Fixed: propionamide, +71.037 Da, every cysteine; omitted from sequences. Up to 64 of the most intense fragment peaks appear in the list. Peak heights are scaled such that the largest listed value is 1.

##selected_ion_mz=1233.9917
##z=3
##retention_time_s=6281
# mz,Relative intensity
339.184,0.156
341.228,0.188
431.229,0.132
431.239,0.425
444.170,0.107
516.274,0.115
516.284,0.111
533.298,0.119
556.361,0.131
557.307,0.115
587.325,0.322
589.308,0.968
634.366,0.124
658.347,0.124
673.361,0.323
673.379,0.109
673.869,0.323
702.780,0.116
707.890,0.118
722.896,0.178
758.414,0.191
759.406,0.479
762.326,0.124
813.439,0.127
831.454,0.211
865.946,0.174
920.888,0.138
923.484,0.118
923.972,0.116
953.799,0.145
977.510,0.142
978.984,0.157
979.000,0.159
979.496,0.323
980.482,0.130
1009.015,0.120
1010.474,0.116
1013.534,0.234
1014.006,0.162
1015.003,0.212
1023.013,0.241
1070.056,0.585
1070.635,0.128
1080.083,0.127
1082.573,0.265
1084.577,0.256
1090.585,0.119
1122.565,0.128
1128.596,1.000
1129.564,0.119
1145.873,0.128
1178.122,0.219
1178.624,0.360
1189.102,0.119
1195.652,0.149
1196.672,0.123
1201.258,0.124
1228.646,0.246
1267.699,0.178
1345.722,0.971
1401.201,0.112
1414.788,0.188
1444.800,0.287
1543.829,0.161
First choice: SLLELGGNNAIIAFEDADLSLVVPSALFAAVGTAGQR (highly likely, 90%)
Modified residues: none
Formula: C165H267N43O53
Matched intensity: 38%
Cleavages seen: 10 of 36
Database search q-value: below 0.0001
Taxon: Homo sapiens
Measured neutral mass: 3698.953 Da
Residues the ladder does not order: S1-I11, A13-L21, P24-A26, F28-A29, A30-V31, G32-T33, A34-R37
Annotated peaks: 431.239 is y4 | 589.308 is y6 | 759.406 is y8 | 977.510 is y10 | 1090.585 is y11 | 1345.722 is y14 | 673.361 is y14^2 | 1444.800 is y15 | 722.896 is y15^2 | 1543.829 is y16 | 1082.573 is b11 | 1195.652 is b12 | 1013.534 is y21-NH3^2 | 1178.624 is b12-NH3 | 673.869 is y14^2 M+1

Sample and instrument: Species of origin: Homo sapiens. Experimental condition: material: cerebral cortex; clinical group: Alzheimer disease; extract: sarkosyl-insoluble fraction. Cleaved with trypsin. MS/MS acquired on timsTOF Pro.